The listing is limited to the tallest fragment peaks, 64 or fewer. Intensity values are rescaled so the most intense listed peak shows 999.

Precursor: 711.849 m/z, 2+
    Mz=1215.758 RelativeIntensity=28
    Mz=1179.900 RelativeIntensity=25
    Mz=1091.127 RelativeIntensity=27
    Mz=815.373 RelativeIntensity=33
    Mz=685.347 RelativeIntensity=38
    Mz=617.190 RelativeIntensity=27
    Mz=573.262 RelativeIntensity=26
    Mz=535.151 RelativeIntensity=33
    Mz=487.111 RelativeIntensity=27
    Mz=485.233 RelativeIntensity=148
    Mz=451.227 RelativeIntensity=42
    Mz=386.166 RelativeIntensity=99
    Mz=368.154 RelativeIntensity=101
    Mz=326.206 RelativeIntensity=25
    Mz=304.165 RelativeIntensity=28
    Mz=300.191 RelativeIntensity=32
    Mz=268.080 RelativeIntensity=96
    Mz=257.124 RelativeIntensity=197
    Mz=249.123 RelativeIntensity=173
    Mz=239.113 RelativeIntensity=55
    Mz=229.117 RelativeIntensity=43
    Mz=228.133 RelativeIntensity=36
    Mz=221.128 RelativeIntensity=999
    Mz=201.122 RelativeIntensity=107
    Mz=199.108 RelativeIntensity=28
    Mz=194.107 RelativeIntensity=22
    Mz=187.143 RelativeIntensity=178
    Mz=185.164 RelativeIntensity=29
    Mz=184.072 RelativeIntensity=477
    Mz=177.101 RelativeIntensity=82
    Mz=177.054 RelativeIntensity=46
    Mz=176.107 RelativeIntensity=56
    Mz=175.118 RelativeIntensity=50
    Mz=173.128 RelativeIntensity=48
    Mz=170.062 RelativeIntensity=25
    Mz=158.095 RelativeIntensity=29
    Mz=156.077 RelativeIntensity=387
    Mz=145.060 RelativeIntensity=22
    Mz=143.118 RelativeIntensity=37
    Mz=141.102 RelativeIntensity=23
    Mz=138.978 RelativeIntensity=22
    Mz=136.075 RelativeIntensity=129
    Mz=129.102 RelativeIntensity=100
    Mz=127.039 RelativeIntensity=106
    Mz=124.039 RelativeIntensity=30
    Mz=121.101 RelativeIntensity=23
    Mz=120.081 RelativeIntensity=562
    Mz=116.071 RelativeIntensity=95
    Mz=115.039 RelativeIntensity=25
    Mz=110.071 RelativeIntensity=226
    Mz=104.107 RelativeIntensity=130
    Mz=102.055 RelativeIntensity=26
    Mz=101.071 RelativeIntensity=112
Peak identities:
- y1, 156.077
- y2, 257.124
- y3, 386.166
- y4, 485.233
- y6, 685.347
- b2, 249.123
- y2-18, 239.113
- y3-18, 368.154
- a2, 221.128
- int. SI-28, 173.128
- int. SI, 201.122
- int. VE, 229.117
- int. VSI, 300.191
- int. GFV, 304.165
- imm E, 102.055
- imm H, 110.071
- imm F, 120.081
Sequence: TFADGFVSIVETH - 0.99
Calculated mass: 1421.6827 Da
Matched intensity: 59%
Bonds covered: 6 of 12
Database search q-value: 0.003
Observed mass: 1421.683 Da
Peptide ends: one end was not made by the enzyme

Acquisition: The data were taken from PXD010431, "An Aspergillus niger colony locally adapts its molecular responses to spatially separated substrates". Sampled organism(s): Aspergillus niger. The proteins were cleaved with trypsin. Mass spectrometer: Q Exactive.